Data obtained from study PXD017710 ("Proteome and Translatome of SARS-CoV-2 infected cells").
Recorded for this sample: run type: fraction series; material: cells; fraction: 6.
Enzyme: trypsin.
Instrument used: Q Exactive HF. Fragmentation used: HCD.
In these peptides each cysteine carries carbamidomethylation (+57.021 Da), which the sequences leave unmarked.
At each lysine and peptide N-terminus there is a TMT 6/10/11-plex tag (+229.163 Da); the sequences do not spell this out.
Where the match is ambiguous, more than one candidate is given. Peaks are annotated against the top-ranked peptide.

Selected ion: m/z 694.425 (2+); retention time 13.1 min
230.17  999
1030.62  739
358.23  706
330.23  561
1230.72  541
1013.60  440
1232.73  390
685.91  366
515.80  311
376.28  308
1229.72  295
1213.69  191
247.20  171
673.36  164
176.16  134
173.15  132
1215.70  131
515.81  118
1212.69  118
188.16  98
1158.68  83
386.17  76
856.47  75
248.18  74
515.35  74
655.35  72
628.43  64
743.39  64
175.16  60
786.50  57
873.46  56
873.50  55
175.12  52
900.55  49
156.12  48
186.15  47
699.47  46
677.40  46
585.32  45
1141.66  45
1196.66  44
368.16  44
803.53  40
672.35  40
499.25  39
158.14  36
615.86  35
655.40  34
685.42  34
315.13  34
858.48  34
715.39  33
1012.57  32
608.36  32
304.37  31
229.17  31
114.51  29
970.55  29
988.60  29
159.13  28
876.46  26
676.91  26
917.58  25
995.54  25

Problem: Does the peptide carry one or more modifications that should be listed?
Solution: Yes. On the peptide: oxidation on P2.

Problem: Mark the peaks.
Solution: y1 +K (376.28) | y5 (803.53) | y6 +N (917.58) | y7 +P[Oxidation] (1030.62) | y7^2+ (515.81) | b1 +Q (358.23) | b3 +P[Oxidation]N (585.32) | b4 +S (672.35) | b5 +A (743.39) | b6 +I (856.47) | b7 +R (1012.57) | y2-NH3 (515.35) | y3-NH3 (628.43) | y4-NH3 (699.47) | y5-NH3 (786.50) | y6-NH3 (900.55) | y7-NH3 (1013.60) | b7-NH3 (995.54) | a1 (330.23) | a5 (715.39) | parent-H2O^2+ (685.42) | parent-NH3^2+ (685.91) | int(P[Oxidation]NS) (315.13) | int(P[Oxidation]NSA) (386.17) | int(P[Oxidation]NSAI) (499.25) | int(P[Oxidation]NSAIR) (655.35) | cleaved tag (230.17)

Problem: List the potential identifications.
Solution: QP[Oxidation]NSAIRK (confidence 90%)

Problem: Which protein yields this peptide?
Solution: Small ribosomal subunit protein uS12 (RPS23, P62266), residues 61 to 68.

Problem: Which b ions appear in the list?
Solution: b1, b3, b4, b5, b6 and b7.